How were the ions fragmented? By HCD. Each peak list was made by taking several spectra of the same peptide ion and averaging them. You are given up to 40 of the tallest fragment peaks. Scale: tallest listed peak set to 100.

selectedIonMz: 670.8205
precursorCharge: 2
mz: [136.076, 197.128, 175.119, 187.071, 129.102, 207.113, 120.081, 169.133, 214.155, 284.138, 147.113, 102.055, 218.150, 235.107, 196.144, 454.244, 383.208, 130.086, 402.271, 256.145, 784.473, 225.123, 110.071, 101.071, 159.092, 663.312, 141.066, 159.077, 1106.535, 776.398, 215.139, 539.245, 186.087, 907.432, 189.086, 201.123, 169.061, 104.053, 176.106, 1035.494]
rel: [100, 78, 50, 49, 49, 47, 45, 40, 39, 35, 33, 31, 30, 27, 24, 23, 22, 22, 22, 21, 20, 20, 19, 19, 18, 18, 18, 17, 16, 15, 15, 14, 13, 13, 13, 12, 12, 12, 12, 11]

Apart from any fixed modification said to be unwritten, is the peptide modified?
No, none.

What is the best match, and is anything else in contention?
YAAGAMLIEMDR [almost certain]

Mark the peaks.
- imm(E), 102.06
- imm(M), 104.05
- imm(Y), 136.08
- y1, 175.12
- a2, 207.11
- b2, 235.11
- y5, 663.31
- y6, 776.40
- y7, 907.43
- y9, 1035.49
- y10, 1106.54

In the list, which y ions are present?
y1, y5, y6, y7, y9 and y10.